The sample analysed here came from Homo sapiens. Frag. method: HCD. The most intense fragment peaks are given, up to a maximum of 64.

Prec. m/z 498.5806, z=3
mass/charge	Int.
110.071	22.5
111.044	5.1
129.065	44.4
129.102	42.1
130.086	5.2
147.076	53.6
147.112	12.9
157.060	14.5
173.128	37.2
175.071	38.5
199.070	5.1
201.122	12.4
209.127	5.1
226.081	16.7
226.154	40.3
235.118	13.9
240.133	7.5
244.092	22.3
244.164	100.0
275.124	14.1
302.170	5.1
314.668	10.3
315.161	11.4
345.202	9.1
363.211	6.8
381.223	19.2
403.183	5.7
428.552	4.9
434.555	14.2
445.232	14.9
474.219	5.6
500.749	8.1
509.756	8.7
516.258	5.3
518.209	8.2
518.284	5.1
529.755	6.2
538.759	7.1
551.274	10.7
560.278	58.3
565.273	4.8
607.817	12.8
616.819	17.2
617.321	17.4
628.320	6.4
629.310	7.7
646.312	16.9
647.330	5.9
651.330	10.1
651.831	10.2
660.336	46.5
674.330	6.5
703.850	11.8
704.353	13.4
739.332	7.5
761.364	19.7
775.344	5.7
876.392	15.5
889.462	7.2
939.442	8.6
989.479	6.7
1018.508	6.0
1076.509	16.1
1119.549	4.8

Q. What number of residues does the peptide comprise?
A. Residue count: 13.

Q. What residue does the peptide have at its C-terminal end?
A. Lysine, i.e. K.

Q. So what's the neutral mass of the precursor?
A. 1492.720 Da, obtained as 3 × (m/z − 1.00728).

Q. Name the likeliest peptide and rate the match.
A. SSSLTEKDQHHPK, 99%

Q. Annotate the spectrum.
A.
* 110.071 = Imm-H
* 129.102 = y1-H2O
* 130.086 = y1-NH3
* 147.076 = a2
* 147.112 = y1
* 157.060 = b2-H2O
* 173.128 = int(SL-CO)
* 175.071 = b2
* 201.122 = int(SL)
* 226.154 = y2-H2O
* 235.118 = int(HP)
* 244.092 = b3-H2O
* 244.164 = y2
* 275.124 = int(HH)
* 302.170 = int(SLT)
* 315.161 = y5-NH3++
* 363.211 = y3-H2O
* 381.223 = y3
* 403.183 = int(QHH)
* 445.232 = y7++
* 474.219 = int(TEKD)
* 500.749 = y8-H2O++
* 509.756 = y8++
* 518.209 = int(DQHH)
* 518.284 = y4
* 551.274 = y9-H2O++
* 560.278 = y9++
* 607.817 = y10-H2O++
* 616.819 = y10++
* 617.321 = y10++ iso1
* 629.310 = y5-NH3
* 651.330 = y11-H2O++
* 651.831 = y11-H2O++ iso1
* 660.336 = y11++
* 703.850 = y12++
* 704.353 = y12++ iso1
* 761.364 = y6
* 889.462 = y7
* 1018.508 = y8
* 1119.549 = y9

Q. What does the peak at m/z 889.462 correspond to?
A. Peak at m/z 889.462, assigned y7: the last 7 residues (KDQHHPK), charge 1+.

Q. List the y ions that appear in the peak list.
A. y1, y2, y3, y4, y6, y7, y8, y9, y10, y11 and y12.

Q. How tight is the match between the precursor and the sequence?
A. We calculate m/z 498.5829, so the error is -4.7 ppm.

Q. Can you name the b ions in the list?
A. b2.